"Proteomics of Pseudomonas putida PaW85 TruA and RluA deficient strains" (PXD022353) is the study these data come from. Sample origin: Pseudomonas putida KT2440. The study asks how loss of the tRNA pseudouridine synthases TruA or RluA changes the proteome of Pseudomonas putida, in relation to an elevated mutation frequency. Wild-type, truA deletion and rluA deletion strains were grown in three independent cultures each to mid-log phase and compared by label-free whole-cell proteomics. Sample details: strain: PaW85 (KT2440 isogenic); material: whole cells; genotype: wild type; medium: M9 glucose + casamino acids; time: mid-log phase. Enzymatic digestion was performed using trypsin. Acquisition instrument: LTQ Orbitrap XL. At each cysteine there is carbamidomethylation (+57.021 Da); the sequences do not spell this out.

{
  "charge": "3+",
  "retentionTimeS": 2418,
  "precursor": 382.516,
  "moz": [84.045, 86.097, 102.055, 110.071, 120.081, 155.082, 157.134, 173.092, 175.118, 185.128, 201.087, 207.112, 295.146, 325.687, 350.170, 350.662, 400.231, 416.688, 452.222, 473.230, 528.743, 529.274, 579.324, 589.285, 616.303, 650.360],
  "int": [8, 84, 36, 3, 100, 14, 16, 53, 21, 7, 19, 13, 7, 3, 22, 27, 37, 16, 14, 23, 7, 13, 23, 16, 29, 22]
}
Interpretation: AELDQHNYR 0.99
Formula: C48H72N16O17; Monoisotopic mass: 1144.5261 Da; Share of listed intensity explained: 53%; Bonds covered: 5 of 8; Taxon: Pseudomonas putida; Observed mass: 1144.526 Da; Order taken from the database: A1-E2, D4-Q5, N7-Y8
Explained peaks: 84.05 is imm E-18, 86.10 is imm L/I, 102.06 is imm E, 110.07 is imm H, 173.09 is a2, 175.12 is y1, 201.09 is b2, 295.15 is y4^2+, 350.66 is y5-17^2+, 416.69 is y6^2+, 452.22 is y3, 473.23 is y7^2+, 528.74 is y8-18^2+, 589.29 is y4